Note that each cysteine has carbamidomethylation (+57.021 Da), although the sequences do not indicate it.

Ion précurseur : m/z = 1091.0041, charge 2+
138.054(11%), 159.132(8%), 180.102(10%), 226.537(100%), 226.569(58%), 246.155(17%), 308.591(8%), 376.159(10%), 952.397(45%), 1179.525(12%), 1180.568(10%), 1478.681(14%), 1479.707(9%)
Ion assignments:
m/z 246.155: y2
m/z 376.159: b3
m/z 952.397: y8
m/z 1179.525: y10
m/z 1478.681: y13
Peptide call: LM[+15.9949]DIDVDALNIPDTDYDAR
Confidence: 90%
Calculated monoisotopic mass: 2179.9943 Da | Precursor error: -0.3 ppm | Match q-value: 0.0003 | From protein: DNA sliding clamp PCNA (FOMPIDRAFT_1168664, S8DW16) | Observed mass: 2179.994 Da | Order not shown by the fragments: L1-D3, I4-V6, D7-L9, N10-I11, P12-D17, A18-R19

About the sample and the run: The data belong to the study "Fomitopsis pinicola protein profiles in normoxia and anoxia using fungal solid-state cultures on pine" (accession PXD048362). The sample analysed here came from Fomitopsis pinicola. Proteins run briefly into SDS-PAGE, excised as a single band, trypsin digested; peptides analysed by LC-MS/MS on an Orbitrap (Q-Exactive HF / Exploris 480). Protease: trypsin. The spectra were recorded on Orbitrap Exploris 480.